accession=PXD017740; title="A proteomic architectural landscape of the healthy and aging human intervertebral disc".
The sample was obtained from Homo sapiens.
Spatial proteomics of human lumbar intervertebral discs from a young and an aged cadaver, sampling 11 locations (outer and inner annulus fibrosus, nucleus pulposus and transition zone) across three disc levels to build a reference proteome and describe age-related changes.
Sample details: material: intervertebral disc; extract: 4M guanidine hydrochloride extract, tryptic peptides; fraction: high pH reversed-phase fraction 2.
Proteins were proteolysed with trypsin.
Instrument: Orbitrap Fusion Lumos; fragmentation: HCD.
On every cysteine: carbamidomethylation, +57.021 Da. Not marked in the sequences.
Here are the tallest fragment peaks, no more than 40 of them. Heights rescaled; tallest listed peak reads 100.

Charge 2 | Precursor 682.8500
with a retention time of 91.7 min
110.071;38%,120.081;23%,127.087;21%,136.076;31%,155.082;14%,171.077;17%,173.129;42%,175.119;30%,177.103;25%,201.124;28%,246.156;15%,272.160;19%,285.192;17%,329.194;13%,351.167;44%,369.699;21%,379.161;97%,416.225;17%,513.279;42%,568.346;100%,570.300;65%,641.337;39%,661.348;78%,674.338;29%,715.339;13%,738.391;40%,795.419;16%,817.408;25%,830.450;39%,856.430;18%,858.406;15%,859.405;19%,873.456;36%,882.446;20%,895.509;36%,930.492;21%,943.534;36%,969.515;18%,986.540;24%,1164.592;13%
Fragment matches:
817.408,y8
930.492,y9
1164.592,y11
201.124,b2
272.160,b3
173.129,a2
674.338,prec-NH3++
136.076,Y immonium
Sequence: SIAYLDEAAGNLK
Reliability: low, 45%
Other contenders: none
Measured neutral mass: 1363.685 Da